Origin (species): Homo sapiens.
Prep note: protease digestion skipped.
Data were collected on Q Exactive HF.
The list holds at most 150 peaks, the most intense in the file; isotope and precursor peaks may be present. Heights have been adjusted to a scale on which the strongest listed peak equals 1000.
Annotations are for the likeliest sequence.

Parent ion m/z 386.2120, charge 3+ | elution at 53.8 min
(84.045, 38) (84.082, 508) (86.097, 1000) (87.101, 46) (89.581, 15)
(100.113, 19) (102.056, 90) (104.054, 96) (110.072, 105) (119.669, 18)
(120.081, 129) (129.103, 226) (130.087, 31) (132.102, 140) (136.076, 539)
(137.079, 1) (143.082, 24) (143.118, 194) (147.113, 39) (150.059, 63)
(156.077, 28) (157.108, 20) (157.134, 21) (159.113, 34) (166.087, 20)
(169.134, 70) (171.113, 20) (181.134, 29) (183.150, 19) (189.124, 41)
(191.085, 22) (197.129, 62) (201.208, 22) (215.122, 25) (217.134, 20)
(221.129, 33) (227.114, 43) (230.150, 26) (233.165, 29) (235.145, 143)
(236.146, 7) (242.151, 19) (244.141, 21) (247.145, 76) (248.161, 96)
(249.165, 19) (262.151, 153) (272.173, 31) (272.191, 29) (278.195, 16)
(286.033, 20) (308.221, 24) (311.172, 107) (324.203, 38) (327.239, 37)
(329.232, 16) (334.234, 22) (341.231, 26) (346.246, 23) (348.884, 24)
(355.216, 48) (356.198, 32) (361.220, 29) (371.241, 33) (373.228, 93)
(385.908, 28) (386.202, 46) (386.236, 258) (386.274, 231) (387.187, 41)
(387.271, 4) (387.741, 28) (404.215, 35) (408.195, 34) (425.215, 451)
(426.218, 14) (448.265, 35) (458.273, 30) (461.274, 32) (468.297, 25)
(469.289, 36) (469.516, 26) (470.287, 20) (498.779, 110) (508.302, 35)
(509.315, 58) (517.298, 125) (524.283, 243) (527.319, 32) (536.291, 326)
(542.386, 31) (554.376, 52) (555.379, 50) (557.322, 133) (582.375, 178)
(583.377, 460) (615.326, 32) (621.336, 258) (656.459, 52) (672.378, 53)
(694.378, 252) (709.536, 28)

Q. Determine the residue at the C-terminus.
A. That is tyrosine (Y).

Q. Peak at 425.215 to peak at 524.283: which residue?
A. The separation is 99.068, consistent with valine (V) at residue mass 99.068.

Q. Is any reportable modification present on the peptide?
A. No, nothing to report.

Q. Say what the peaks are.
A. immonium K-NH3 (84.082), immonium L/I (86.097), immonium L/I isotope (87.101), immonium M (104.054), immonium Y (136.076), immonium Y isotope (137.079), y5(2+) (311.172), b3-H2O (355.216), b3-NH3 (356.198), b3 (373.228), int(LMY) (408.195), y3 (425.215), y3 isotope (426.218), y4 (524.283), b4 (536.291), y5 (621.336)

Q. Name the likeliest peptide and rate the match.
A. KLMYPVSRY
Probability correct: 0.95
Alternative assignments: -